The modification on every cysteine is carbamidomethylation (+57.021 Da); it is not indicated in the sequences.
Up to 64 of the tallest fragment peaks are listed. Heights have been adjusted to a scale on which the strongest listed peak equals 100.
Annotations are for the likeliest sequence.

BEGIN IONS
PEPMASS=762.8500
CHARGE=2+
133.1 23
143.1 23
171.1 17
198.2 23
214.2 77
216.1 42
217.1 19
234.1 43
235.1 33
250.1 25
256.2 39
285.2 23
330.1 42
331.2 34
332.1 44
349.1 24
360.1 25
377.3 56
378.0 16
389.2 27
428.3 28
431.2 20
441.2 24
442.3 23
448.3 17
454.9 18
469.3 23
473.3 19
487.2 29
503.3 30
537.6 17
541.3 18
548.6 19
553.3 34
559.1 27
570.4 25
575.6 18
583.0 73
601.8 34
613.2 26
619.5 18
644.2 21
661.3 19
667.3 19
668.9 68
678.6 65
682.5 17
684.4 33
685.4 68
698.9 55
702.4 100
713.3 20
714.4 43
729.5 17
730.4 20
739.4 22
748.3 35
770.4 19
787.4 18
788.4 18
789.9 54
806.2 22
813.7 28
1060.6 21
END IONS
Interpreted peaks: y1 = 133.1, y2 = 234.1, y7 = 702.4, b2 = 214.2, b3 = 377.3, b4 = 448.3, y7-17 = 685.4, b3-17 = 360.1, b4-17 = 431.2, b7-18 = 661.3, a3 = 349.1, b5-18 or y5-17 = 487.2, b12-18 or y12-17 = 1060.6
Candidates:
1) VNYAGSSGSPTGVNTN [good]
Modified residues: none
Formula: C62H97N19O26
Monoisotopic mass: 1523.6852 Da
Precursor mass error: +0.2 ppm
Matched intensity: 26%
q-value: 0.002
From protein: Photosystem I reaction center subunit IV (psaE, Q117D3)
Precursor neutral mass: 1523.685 Da
Peptide ends: one end was not made by the enzyme

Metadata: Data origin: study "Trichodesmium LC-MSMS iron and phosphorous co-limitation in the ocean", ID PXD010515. The biological material was derived from Trichodesmium erythraeum IMS101. The sample: strain: IMS101. The proteins had been digested by trypsin. Instrument | Orbitrap Fusion. MS2 resolution: low (0.5 m/z tolerance).